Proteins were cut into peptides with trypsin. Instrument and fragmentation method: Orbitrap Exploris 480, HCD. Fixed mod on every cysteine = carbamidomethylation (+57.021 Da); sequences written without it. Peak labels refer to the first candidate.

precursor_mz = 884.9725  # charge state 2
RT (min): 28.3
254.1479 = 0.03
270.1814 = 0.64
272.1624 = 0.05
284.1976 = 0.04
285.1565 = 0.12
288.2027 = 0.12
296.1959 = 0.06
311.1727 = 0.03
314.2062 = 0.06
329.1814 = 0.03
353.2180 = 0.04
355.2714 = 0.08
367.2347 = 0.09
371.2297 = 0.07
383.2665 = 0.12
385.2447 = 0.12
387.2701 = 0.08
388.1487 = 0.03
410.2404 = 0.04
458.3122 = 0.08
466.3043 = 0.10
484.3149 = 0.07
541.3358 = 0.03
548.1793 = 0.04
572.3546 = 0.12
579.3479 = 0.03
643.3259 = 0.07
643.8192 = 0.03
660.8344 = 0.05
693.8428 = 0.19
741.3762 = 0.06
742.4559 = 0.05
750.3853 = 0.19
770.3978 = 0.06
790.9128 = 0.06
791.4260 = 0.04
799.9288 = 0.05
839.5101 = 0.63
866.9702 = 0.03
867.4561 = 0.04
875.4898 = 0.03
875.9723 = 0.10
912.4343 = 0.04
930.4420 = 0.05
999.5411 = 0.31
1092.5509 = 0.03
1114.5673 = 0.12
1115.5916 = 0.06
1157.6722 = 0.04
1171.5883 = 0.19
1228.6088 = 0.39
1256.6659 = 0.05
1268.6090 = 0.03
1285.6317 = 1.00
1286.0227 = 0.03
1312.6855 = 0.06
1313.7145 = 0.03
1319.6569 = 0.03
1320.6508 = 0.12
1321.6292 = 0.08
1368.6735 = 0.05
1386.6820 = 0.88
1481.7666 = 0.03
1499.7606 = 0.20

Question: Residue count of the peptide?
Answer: 18 residues long.

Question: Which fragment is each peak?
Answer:
254.1479: LTG-H2O internal
270.1814: b3
272.1624: LTG internal
284.1976: AVL internal
285.1565: GLN internal
288.2027: y2
296.1959: VLT-H2O internal
314.2062: VLT internal
329.1814: LTGG internal
355.2714: a4
371.2297: VLTG internal
383.2665: b4
385.2447: AVLT internal
387.2701: y3
458.3122: y4
466.3043: b5-H2O
484.3149: b5
541.3358: b6
572.3546: y5
643.3259: y13++
693.8428: y14++
741.3762: y15-H2O++
742.4559: y7
750.3853: y15++
770.3978: b9
790.9128: y16-H2O++
799.9288: y16++
839.5101: y8
875.9723: parent-H2O++
912.4343: b10-H2O
930.4420: b10
999.5411: y9
1114.5673: y10
1171.5883: y11
1228.6088: y12
1268.6090: y13-NH3
1285.6317: y13
1368.6735: y14-H2O
1386.6820: y14
1499.7606: y15

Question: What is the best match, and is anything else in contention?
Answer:
1. VAVLTGGGDCPGLNAVIR	very strong

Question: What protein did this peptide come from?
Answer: ATP-dependent 6-phosphofructokinase (pfkA, Q1CYM6), residues 3 to 20.